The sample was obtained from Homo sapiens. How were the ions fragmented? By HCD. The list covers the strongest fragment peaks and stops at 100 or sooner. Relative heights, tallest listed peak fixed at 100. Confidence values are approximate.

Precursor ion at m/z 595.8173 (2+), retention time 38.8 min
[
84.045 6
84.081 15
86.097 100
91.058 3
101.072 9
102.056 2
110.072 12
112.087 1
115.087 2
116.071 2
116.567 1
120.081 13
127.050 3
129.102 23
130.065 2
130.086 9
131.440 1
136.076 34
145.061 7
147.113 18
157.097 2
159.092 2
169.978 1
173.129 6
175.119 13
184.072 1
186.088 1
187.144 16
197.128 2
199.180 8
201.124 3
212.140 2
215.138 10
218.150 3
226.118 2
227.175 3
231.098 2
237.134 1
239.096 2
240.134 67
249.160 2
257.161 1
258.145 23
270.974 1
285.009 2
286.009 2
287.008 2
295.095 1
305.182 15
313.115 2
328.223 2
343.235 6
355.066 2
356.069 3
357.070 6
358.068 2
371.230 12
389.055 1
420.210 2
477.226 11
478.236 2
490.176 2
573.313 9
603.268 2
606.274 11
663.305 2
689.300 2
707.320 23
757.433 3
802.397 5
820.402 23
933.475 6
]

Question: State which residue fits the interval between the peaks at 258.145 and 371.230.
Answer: The separation is 113.085, consistent with leucine or isoleucine (L/I) at residue mass 113.084.

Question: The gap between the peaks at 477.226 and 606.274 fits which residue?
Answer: The residue matching the gap of 129.048 is glutamate (E), residue mass 129.043.

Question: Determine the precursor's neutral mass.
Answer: Taking the proton mass 1.00728 off the m/z and then multiplying by 2 gives 1189.620 Da.

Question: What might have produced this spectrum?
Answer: (carb)-TLILTEGDSAK
Confidence: confident

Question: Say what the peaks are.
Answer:
86.097: Imm-L/I
240.134: b2-H2O
258.145: b2
820.402: y8
707.320: y7
129.102: y1-H2O
147.113: y1
187.144: internal LT-CO
84.081: Imm-K-NH3
305.182: y3
371.230: b3
477.226: y5
606.274: y6
215.138: internal LT
130.086: y1-NH3
199.180: internal LI-CO
145.061: b1
84.045: Imm-E-H2O
343.235: a3
802.397: y8-H2O
227.175: internal LI
218.150: y2
201.124: y2-NH3
328.223: internal ILT
420.210: y4
102.056: Imm-E
231.098: internal TE
197.128: internal LT-H2O